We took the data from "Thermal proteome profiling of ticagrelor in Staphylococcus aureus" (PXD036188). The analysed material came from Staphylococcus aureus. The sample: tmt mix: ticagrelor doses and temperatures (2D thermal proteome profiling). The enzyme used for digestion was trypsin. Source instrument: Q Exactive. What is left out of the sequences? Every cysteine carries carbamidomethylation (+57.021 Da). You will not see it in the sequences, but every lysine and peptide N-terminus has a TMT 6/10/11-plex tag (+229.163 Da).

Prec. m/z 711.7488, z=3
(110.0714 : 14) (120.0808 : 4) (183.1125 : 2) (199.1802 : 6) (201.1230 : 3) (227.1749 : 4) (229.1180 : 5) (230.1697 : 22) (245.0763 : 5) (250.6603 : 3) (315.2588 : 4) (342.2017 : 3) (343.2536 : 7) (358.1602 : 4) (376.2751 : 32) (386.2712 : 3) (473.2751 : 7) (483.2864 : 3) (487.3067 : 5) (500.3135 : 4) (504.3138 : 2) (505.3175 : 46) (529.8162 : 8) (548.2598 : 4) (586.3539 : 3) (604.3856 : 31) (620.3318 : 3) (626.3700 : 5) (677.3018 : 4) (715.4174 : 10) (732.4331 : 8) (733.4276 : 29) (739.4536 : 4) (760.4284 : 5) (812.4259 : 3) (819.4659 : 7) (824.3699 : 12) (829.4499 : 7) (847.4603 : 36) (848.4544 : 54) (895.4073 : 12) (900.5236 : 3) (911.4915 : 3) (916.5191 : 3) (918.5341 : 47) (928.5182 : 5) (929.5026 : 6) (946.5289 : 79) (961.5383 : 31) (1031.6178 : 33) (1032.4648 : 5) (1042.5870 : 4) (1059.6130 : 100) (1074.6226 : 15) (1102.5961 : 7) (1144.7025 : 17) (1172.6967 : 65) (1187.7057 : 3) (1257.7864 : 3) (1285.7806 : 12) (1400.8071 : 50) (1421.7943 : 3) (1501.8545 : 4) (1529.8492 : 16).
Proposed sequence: RNPYSVILLDEVEK, 0.99
PTMs: only the fixed ones | Molecular formula: C91[13C]8H163N21[15N]2O28 | Monoisotopic mass: 2132.2247 Da | Share of listed intensity explained: 87% | Bond coverage: 12 of 13 | Protein: Chaperone protein ClpB (clpB, Q99VB5) | Residues: 672-685 | Protein's organism: Staphylococcus aureus | Residues whose order the peaks leave open: P3-Y4
Peaks accounted for:
* 376.2751 = y1
* 505.3175 = y2
* 604.3856 = y3
* 733.4276 = y4
* 848.4544 = y5
* 961.5383 = y6
* 1074.6226 = y7
* 1187.7057 = y8
* 386.2712 = b1
* 500.3135 = b2
* 250.6603 = b2++
* 760.4284 = b4
* 847.4603 = b5
* 946.5289 = b6
* 1059.6130 = b7
* 1172.6967 = b8
* 1285.7806 = b9
* 1400.8071 = b10
* 1529.8492 = b11
* 487.3067 = y2-H2O
* 715.4174 = y4-H2O
* 483.2864 = b2-NH3
* 829.4499 = b5-H2O
* 928.5182 = b6-H2O
* 929.5026 = b6-NH3
* 1042.5870 = b7-NH3
* 732.4331 = a4
* 819.4659 = a5
* 918.5341 = a6
* 1031.6178 = a7
* 1144.7025 = a8
* 1257.7864 = a9
* 1501.8545 = a11
* 199.1802 = int(IL-CO)
* 201.1230 = int(LD-CO)
* 227.1749 = int(IL)
* 229.1180 = int(LD)
* 245.0763 = int(DE)
* 342.2017 = int(LLD)
* 358.1602 = int(LDE)
* 230.1697 = intact tag